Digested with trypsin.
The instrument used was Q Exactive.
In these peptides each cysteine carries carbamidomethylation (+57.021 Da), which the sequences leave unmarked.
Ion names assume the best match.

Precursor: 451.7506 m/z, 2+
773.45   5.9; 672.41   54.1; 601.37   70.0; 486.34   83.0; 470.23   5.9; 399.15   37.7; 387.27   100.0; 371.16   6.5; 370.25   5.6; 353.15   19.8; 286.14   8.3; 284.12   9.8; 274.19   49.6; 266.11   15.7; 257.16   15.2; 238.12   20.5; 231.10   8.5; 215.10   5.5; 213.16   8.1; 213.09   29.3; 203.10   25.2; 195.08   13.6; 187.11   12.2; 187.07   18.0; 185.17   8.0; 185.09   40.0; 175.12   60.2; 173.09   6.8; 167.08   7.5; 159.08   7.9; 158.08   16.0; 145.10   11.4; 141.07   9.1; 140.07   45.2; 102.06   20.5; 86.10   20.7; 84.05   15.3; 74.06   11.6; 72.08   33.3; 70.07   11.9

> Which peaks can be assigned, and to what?
| m/z | ion |
|---|---|
| 72.08 | imm V |
| 74.06 | imm T |
| 84.05 | imm E-18 |
| 86.10 | imm L/I |
| 102.06 | a1 |
| 145.10 | int(TA-28) |
| 159.08 | int(AD-28) |
| 173.09 | int(TA) |
| 175.12 | y1 |
| 185.17 | int(VI-28) |
| 187.07 | int(AD) |
| 187.11 | int(DV-28) |
| 203.10 | a2 |
| 213.09 | b2-18 |
| 213.16 | int(VI) |
| 215.10 | int(DV) |
| 231.10 | b2 |
| 257.16 | y2-17 |
| 274.19 | y2 |
| 284.12 | b3-18 |
| 286.14 | int(ADV) |
| 370.25 | y3-17 |
| 387.27 | y3 |
| 399.15 | b4-18 |
| 486.34 | y4 |
| 601.37 | y5 |
| 672.41 | y6 |
| 773.45 | y7 |

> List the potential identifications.
#1 ETADVIVR: confident, 99%

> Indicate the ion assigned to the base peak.
mz=387.27; ion=y3; description=the last 3 residues (IVR), charge 1+